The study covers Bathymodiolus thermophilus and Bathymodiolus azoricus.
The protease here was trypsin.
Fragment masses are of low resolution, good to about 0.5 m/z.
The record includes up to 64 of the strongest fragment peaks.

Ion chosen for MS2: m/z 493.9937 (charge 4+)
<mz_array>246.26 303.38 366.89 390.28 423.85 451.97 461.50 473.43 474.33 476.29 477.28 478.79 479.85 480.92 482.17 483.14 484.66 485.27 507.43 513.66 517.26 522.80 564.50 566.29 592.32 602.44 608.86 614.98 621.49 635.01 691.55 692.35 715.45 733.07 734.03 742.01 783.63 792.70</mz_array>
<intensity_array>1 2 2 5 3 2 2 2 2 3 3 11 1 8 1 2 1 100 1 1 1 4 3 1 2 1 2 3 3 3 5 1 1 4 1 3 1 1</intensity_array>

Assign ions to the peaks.
* 390.28 = y3 +SQR
* 564.50 = y9++
* 621.49 = y10++ +N
* 635.01 = b10++
* 691.55 = b11++ +L
* 742.01 = b12++ +T
* 474.33 = y4-NH3
* 733.07 = b12-H2O++

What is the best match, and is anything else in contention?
{"MKLDDENWHVLTTSQR": "high, 99%"}

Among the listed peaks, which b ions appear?
b10, b11 and b12.

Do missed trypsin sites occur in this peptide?
1 left uncut: after K2.